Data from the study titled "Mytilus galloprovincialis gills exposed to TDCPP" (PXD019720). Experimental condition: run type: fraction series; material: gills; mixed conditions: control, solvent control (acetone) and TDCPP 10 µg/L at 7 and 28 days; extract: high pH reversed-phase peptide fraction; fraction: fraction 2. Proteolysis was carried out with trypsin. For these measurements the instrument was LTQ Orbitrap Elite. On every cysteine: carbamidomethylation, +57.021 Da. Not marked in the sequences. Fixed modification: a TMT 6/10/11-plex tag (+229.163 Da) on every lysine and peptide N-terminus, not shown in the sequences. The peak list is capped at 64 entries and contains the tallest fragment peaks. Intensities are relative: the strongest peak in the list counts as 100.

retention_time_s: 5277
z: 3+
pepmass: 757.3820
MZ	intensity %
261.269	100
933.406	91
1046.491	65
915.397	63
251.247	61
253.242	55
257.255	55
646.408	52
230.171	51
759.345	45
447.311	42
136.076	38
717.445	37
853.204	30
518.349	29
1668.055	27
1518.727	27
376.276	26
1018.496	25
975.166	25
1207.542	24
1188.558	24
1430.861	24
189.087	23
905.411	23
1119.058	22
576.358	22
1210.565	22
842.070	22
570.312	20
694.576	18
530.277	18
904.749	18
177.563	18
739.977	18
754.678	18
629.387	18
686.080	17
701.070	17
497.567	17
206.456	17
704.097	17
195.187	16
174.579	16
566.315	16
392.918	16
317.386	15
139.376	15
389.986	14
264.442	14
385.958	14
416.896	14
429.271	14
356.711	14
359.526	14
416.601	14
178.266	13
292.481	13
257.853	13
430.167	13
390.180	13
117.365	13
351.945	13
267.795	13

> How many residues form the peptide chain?
The peptide is 19 residues long.

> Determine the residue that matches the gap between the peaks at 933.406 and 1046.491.
gap=113.085; residue=leucine or isoleucine (L/I); residue mass=113.084

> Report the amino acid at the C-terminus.
K, that is, lysine.

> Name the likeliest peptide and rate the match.
- GGGEGGDSSLYSEQAQAAK - very high

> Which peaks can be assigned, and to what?
933.406 (b9), 1046.491 (b10), 915.397 (b9-H2O), 646.408 (y4), 230.171 (tag ion), 759.345 (b7), 447.311 (y2), 136.076 (imm. Y), 717.445 (y5), 518.349 (y3), 376.276 (y1), 1018.496 (a10), 905.411 (a9), 530.277 (b4), 629.387 (y4-NH3)

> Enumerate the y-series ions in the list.
y1, y2, y3, y4 and y5.

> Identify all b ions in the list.
b4, b7, b9 and b10.

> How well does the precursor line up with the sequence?
Error in ppm: +0.6 (calculated m/z 757.3815).

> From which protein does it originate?
Uncharacterized protein (MGAL_10B001073, A0A8B6H6F6), residues 1262 to 1280.